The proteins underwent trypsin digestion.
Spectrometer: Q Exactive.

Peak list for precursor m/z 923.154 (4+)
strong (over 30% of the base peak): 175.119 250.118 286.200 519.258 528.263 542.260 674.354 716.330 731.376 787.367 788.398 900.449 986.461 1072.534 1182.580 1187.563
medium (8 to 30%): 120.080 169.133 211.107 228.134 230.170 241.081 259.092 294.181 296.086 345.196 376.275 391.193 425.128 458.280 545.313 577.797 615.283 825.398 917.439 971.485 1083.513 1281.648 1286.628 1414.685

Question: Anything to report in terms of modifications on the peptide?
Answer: Yes. To report: a TMT 6/10/11-plex tag on the N-terminus, phosphorylation on S8 and phosphorylation on S13.

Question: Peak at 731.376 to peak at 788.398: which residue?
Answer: They sit 57.022 apart, and that matches glycine (G) (residue mass 57.021).

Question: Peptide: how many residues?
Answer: Peptide length = 31 residues.

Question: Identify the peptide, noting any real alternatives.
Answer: (+229.16)-DISEGGES(+79.97)PVVQS(+79.97)DEEEVQVDTALATSHTDR
Assignment confidence: firm

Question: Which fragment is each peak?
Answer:
  175.119 y1
  228.134 internal VQ
  230.170 cleaved tag
  241.081 internal EE-H2O
  259.092 internal EE
  345.196 b1
  391.193 y3
  458.280 b2
  545.313 b3
  615.283 y5
  674.354 b4
  716.330 y6
  731.376 b5
  787.367 y7
  788.398 b6
  900.449 y8
  917.439 b7
  971.485 y9
  986.461 b8-H3PO4
  1072.534 y10
  1083.513 b9-H3PO4
  1182.580 b10-H3PO4
  1187.563 y11
  1281.648 b11-H3PO4
  1286.628 y12
  1414.685 y13

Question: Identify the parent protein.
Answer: Dysbindin (DTNBP1, Q96EV8), residues 309 to 339.